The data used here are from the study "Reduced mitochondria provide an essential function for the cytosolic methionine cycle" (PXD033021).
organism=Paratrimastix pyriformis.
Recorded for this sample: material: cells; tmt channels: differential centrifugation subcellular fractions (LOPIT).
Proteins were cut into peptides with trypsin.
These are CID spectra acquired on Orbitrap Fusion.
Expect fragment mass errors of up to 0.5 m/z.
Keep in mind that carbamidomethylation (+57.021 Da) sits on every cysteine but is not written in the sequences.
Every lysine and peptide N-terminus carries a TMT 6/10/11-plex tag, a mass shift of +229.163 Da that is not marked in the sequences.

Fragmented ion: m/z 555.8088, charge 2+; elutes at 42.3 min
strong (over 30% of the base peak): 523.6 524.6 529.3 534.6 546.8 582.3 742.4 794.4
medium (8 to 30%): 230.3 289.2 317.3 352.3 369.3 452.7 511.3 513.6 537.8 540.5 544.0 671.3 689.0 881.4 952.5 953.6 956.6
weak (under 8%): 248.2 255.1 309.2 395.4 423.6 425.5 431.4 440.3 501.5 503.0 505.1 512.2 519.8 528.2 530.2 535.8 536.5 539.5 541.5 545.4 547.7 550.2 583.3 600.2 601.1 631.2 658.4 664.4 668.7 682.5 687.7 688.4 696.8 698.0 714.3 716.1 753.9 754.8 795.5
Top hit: SPDAAAPPR (prob. 99%)
Chemical formula: C45[13C]4H80N13[15N]O15
Error: -0.1 ppm
Explained intensity: 45%
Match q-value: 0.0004
Observed mass: 1109.603 Da
Ion assignments:
m/z 369.3: y3
m/z 440.3: y4
m/z 582.3: y6
m/z 794.4: y8
m/z 317.3: b1
m/z 529.3: b3
m/z 600.2: b4
m/z 671.3: b5
m/z 742.4: b6
m/z 255.1: y2-NH3
m/z 289.2: a1
m/z 714.3: a6
m/z 511.3: y5 or b3-H2O
m/z 546.8: precursor-H2O^2
m/z 530.2: b3 isotope
m/z 583.3: y6 isotope
m/z 795.5: y8 isotope